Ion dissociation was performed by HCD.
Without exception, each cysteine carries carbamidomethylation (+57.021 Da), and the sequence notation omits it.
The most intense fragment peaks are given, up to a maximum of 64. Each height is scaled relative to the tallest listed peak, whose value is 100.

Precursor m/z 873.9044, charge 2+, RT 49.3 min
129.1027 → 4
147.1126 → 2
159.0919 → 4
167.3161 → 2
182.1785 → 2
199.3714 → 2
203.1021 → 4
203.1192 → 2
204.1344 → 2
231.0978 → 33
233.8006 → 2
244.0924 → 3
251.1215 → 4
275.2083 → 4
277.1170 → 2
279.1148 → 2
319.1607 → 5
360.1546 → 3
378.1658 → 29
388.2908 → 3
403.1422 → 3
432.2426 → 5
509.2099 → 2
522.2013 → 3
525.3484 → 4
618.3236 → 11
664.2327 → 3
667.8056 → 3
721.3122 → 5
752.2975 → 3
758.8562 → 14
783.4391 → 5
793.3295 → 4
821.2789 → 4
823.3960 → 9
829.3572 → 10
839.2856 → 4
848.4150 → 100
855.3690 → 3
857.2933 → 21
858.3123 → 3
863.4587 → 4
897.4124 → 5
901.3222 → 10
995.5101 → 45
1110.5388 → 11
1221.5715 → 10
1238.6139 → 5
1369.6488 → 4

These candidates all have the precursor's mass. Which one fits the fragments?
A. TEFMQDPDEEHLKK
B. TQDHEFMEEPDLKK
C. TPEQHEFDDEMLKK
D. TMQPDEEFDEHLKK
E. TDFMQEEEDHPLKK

(A)

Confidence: near certain
Peak labels: [(129.1027, "y1-H2O+"), (147.1126, "y1+"), (203.1021, "a2+"), (231.0978, "b2+"), (244.0924, "internal QD"), (251.1215, "internal FM-CO"), (275.2083, "y2+"), (277.1170, "internal EF"), (279.1148, "internal FM"), (360.1546, "b3-H2O+"), (378.1658, "b3+"), (388.2908, "y3+"), (509.2099, "b4+"), (522.2013, "internal FMQD"), (525.3484, "y4+"), (721.3122, "internal PDEEHL"), (752.2975, "b6+"), (758.8562, "y12++"), (783.4391, "y6+"), (823.3960, "y13++"), (995.5101, "y8+"), (1110.5388, "y9+"), (1221.5715, "y10-NH3+"), (1238.6139, "y10+"), (1369.6488, "y11+")]